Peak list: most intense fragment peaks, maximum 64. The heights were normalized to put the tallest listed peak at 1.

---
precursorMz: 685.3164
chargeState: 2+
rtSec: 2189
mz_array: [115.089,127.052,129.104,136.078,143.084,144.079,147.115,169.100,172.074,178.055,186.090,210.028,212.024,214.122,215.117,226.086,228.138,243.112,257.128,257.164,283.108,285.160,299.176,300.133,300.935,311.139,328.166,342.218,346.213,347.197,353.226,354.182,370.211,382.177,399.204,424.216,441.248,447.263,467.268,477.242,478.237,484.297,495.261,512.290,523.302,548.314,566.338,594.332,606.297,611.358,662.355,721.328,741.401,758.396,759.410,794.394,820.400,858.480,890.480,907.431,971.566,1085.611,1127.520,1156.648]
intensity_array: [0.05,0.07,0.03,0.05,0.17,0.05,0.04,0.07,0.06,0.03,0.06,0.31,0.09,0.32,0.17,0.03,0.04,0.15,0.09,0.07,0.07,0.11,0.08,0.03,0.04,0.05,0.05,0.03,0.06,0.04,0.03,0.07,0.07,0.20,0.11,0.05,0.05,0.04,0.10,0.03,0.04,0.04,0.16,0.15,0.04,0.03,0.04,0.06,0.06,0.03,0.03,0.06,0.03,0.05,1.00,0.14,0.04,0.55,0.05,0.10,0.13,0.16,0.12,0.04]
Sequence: [+57.0215]-NAGYSVDGAMAEK
Chance of being right: 80%
Alternative assignments: something else, probability 20%
Measured neutral mass: 1368.618 Da
Annotation:
y1-H2O 129.104
immonium Y 136.078
a1 144.079
y1 147.115
b1 172.074
a2 215.117
b2-NH3 226.086
b2 243.112
b3-NH3 283.108
b3 300.133
y3 347.197
y4 478.237
y6 606.297
y7 721.328
y8 820.400
y9 907.431
y11 1127.520

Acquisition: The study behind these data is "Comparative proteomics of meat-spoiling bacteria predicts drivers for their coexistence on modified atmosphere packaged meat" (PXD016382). Sample details: material: bacterial cells; medium: meat simulation medium; time: exponential growth phase. Proteolytic enzyme: trypsin. Fragmentation by HCD; spectra measured on Q Exactive HF-X.